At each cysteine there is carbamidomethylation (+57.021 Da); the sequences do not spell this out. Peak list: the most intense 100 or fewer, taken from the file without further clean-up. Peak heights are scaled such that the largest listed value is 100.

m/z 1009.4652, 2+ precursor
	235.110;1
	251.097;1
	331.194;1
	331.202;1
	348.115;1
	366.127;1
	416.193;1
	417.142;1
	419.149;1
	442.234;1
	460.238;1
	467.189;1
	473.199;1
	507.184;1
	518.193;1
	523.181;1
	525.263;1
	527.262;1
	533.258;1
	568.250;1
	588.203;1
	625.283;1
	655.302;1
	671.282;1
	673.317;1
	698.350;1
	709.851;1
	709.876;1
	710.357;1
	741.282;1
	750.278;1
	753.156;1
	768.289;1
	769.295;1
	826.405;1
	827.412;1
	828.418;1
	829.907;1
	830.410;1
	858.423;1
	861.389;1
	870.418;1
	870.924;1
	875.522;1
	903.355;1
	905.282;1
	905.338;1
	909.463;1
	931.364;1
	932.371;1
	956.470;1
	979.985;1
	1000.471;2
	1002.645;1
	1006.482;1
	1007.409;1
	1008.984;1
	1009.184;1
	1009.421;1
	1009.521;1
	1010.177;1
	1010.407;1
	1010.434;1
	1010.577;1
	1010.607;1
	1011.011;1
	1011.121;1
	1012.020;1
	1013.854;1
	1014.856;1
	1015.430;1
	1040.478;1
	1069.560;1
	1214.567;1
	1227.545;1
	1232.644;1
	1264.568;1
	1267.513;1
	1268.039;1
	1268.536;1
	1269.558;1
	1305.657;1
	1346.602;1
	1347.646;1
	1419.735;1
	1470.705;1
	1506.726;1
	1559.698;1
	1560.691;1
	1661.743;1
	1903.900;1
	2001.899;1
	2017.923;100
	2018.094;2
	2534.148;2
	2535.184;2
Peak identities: y3 331.19 | y4 460.24 | y7 828.42 | y8 956.47 | y9 1069.56 | y10 1232.64 | y11^2+ 709.85 | y14^2+ 870.42 | b3 366.13 | b10 1346.60 | y4-H2O 442.23 | y6-NH3 655.30 | b3-H2O 348.12 | b6-H2O 768.29 | b7-H2O 931.36 | precursor-H2O^2+ 1000.47 | precursor 2017.92 | y11^2+ M+1 710.36 | b6-H2O M+1 769.30 | b7-H2O M+1 932.37
Candidate peptides:
1. DYSFSWYLQRPDESPK (prob. 60%)
Measured neutral mass: 2016.916 Da

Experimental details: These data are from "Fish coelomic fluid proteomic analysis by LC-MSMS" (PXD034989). Whole fluids stacked on NuPAGE gel and in-gel trypsin digested; HPLC fractions digested in solution. nanoLC on Aurora C18 column with 120 min (fluids) or 40 min (fractions) gradient, timsTOF Pro PASEF DDA. Digestion enzyme: trypsin. The instrument in this experiment was timsTOF Pro.